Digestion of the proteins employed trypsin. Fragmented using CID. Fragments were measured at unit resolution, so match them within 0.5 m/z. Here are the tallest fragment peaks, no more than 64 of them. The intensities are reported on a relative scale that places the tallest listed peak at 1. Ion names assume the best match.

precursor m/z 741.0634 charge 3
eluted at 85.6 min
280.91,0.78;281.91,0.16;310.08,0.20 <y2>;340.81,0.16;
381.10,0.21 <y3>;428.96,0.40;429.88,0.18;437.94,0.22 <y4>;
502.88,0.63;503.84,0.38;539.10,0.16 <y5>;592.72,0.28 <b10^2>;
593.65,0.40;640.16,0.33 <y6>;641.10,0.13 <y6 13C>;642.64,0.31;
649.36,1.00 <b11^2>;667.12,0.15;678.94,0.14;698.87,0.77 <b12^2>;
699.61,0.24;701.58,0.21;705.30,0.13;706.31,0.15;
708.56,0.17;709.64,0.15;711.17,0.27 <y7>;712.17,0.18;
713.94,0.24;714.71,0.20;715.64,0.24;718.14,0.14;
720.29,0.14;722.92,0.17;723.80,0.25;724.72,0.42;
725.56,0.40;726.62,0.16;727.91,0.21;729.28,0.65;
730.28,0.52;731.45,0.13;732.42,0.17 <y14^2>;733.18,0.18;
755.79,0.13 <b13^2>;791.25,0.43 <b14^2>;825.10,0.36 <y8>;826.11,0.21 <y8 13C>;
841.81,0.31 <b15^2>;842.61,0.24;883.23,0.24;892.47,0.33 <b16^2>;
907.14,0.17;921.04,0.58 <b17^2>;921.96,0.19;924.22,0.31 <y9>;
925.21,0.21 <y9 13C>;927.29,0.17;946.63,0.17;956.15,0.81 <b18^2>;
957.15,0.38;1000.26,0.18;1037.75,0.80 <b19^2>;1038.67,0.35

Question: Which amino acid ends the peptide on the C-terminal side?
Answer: K = lysine.

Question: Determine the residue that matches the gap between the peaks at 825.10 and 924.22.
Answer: The distance between the peaks is 99.12, which fits the residue mass of valine (V), 99.07.

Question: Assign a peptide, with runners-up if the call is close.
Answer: IRTEEELIEAIVNATTGAYK [firm]

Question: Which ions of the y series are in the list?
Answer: y2, y3, y4, y5, y6, y7, y8, y9 and y14.

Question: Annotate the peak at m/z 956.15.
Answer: For m/z 956.15, the assignment is b18^2: the first 18 residues (IRTEEELIEAIVNATTGA), charge 2+.

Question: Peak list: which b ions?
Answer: b10, b11, b12, b13, b14, b15, b16, b17, b18 and b19.